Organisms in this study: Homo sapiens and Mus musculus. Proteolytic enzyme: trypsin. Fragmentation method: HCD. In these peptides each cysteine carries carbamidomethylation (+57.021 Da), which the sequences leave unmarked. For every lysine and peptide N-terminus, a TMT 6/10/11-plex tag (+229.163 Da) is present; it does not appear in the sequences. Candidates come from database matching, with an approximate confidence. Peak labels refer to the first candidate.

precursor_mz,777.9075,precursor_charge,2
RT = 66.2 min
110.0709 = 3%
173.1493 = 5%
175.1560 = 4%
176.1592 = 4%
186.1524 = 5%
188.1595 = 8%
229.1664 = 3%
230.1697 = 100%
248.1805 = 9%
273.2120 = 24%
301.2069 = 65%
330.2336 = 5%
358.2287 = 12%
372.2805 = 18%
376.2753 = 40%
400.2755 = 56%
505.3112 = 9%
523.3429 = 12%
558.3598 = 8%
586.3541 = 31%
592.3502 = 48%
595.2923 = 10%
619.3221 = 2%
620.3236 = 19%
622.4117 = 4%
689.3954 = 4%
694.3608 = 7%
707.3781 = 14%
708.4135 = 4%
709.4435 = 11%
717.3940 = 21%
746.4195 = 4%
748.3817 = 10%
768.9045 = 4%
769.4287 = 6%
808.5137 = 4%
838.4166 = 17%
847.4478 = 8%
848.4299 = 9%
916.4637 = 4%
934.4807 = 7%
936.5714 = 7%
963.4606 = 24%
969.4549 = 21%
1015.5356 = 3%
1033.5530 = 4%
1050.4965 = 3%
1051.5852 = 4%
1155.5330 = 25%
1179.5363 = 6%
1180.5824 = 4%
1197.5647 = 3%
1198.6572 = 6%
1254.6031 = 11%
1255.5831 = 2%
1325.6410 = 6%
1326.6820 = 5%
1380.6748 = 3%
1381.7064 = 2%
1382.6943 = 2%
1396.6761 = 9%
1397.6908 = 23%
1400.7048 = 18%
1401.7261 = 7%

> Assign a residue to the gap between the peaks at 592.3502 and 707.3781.
The residue mass of aspartate (D) is 115.0269, which matches the gap of 115.0279.

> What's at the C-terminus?
K, that is, lysine.

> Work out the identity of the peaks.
{"376.2753": "y1", "592.3502": "y3", "707.3781": "y4", "838.4166": "y5", "969.4549": "y6", "1155.5330": "y7", "1254.6031": "y8", "301.2069": "b1", "400.2755": "b2", "586.3541": "b3", "717.3940": "b4", "848.4299": "b5", "963.4606": "b6", "1050.4965": "b7", "1179.5363": "b8", "273.2120": "a1", "372.2805": "a2", "558.3598": "a3", "689.3954": "a4", "768.9045": "parent-H2O 2+", "230.1697": "tag ion"}

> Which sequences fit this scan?
AVWMMDSEK
Assignment confidence: firm, 99%
Close rivals: none
Another precursor seems to contribute: QFDQVSVFK (2+), giving y2 523.3429, b3 620.3236, y3 622.4117, y4 709.4435, b4 748.3817, y5 808.5137, b5 847.4478, b6 934.4807, y6 936.5714, b7 1033.5530, y8 1198.6572